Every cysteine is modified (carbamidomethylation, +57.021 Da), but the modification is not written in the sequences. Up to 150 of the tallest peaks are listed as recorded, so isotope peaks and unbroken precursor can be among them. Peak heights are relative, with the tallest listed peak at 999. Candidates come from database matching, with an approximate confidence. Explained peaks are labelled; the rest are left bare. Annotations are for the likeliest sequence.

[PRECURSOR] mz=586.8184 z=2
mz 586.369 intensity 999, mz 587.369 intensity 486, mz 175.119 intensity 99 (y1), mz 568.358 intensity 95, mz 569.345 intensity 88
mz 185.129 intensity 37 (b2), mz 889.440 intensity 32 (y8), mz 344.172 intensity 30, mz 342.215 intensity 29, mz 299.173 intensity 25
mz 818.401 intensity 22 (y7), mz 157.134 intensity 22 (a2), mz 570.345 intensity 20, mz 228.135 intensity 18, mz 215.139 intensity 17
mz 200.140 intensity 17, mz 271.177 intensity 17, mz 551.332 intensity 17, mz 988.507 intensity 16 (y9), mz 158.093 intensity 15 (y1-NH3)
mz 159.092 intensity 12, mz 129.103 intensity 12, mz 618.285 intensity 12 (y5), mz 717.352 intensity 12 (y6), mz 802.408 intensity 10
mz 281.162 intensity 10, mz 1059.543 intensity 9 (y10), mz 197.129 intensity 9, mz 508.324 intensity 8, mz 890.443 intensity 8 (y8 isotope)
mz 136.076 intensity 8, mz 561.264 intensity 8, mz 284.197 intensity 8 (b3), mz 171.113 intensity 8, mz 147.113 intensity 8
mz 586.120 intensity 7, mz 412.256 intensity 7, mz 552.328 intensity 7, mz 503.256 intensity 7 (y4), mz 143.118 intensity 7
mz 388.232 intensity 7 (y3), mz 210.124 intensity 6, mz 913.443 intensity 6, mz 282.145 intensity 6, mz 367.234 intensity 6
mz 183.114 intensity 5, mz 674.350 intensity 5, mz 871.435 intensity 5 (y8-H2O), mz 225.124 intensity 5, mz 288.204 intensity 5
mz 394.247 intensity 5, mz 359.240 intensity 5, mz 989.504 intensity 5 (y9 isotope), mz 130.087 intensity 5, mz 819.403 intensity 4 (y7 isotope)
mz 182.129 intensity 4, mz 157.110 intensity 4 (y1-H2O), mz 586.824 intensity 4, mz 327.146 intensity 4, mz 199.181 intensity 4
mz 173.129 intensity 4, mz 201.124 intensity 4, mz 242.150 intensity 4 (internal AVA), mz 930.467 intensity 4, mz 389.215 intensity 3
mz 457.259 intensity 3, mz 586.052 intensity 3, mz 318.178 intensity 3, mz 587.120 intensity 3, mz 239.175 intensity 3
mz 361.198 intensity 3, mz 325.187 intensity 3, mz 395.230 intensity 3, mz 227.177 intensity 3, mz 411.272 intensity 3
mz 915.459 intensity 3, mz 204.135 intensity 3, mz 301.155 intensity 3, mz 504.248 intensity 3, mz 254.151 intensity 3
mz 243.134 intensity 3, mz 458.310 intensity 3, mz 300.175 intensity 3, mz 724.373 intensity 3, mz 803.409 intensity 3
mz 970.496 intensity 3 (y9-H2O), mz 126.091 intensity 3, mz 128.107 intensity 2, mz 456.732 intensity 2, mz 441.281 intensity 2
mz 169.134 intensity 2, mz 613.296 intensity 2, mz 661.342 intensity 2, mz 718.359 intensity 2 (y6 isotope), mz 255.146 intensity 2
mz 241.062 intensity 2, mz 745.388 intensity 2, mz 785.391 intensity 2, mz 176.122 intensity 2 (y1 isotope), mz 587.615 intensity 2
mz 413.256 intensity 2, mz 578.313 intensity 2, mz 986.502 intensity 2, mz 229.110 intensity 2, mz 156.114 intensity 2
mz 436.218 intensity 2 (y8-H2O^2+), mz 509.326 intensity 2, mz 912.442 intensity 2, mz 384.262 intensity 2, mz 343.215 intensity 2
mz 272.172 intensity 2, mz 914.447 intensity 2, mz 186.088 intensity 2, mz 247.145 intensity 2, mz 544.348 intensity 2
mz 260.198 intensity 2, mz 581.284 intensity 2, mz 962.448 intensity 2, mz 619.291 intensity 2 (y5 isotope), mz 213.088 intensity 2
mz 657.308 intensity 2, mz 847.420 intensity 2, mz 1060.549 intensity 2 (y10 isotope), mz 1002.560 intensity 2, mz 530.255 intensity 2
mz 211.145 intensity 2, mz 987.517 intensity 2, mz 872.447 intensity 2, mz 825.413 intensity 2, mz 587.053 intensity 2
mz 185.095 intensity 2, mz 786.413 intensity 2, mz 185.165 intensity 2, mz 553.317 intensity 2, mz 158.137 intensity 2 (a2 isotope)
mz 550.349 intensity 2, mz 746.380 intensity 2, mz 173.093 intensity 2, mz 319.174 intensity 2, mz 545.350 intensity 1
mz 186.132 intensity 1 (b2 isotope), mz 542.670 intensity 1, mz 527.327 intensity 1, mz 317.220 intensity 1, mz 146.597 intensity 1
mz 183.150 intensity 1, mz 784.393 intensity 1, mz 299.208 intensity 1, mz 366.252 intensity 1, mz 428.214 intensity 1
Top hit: IAVATVDDNVR
Conf.: high
Modifications: none | Chemical formula: C49H85N15O18 | Mass error: +2.2 ppm | Measured neutral mass: 1171.622 Da

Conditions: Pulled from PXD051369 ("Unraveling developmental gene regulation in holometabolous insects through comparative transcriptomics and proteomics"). organism=Bombyx mori. Protease: trypsin. The fragmentation method was HCD, and the measurements were made on Orbitrap Exploris 480.